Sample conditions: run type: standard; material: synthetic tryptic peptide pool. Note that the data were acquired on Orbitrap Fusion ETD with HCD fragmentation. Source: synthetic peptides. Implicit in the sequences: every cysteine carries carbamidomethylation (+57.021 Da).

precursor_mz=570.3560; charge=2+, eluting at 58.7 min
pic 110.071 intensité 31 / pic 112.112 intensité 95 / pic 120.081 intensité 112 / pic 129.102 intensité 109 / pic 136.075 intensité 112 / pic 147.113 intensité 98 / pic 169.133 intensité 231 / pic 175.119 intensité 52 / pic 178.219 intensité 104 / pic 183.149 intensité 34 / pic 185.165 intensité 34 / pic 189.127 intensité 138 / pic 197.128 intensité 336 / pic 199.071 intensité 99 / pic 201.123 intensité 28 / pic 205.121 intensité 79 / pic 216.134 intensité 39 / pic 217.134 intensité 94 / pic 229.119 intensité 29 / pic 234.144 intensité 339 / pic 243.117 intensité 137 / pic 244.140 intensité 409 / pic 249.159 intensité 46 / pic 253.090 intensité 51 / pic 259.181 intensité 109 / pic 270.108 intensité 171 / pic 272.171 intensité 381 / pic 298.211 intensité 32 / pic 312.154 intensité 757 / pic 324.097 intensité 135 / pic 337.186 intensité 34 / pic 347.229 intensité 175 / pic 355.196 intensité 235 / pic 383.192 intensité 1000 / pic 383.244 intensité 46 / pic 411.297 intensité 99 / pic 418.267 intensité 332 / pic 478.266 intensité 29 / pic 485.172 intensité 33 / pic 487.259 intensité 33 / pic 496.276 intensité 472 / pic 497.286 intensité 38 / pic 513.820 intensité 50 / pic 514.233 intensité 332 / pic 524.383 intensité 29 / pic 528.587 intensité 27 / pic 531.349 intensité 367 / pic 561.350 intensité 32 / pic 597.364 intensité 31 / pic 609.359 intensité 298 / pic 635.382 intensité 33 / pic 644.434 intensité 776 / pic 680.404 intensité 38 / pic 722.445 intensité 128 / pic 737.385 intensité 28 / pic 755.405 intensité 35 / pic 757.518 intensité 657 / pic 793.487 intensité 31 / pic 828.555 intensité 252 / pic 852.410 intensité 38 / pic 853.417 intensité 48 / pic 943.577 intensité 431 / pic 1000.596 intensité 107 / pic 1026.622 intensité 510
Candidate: [+26.0157]-IGDALLLAISK 85%
Calculated mass: 1138.6962 Da
Cleavages seen: 10 of 10
Neutral mass: 1138.697 Da
Stretches of unproven order: none
Ion assignments:
a1 112.112
y1-18 129.102
y1 147.113
a2 169.133
b2 197.128
internal-IS 201.123
y2-18 216.134
y2 234.144
internal-ALL 298.211
b3 312.154
y3 347.229
a4 355.196
b4 383.192
internal-ALLL 411.297
y4 418.267
b5-18 478.266
b5 496.276
b5 iso1 497.286
y5 531.349
precursor-18(2+) 561.350
b6 609.359
y6 644.434
b7 722.445
y7 757.518
b8 793.487
y8 828.555
y9 943.577
y10 1000.596